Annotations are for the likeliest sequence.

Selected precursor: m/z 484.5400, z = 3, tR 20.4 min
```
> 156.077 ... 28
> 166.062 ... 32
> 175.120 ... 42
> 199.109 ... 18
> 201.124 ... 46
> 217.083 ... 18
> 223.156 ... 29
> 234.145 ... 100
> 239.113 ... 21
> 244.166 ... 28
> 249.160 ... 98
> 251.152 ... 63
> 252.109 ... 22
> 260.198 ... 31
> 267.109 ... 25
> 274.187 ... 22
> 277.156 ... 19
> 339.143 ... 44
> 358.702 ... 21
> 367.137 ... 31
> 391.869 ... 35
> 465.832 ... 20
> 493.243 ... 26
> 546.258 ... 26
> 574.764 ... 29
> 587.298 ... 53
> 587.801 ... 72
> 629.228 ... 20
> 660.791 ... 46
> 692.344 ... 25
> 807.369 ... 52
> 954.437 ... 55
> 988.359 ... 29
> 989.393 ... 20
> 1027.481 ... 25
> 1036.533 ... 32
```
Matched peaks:
y2: 234.145
internal GDGH: 367.137
y9++: 546.258
y10++: 574.764
y12++: 660.791
y6: 692.344
y7: 807.369
y8: 954.437
Top hit: MGDGHFDMNNVSK
Confidence: confident, 99%
Mods: none; Theoretical neutral mass: 1450.5969 Da; Error: +0.9 ppm; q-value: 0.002; Order not fixed by the main ion series: G2-D3, M8-V11, S12-K13

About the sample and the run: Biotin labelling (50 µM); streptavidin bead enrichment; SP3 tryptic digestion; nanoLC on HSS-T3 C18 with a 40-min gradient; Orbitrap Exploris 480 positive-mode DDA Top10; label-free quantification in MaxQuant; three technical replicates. Sample conditions: organism: Plasmodium falciparum; strain: NF54; extract: streptavidin pull-down of biotinylated proteins; method: nanoLC-MS/MS Orbitrap Exploris 480 DDA positive mode. Protein digestion was performed with trypsin. Fragmentation method: HCD.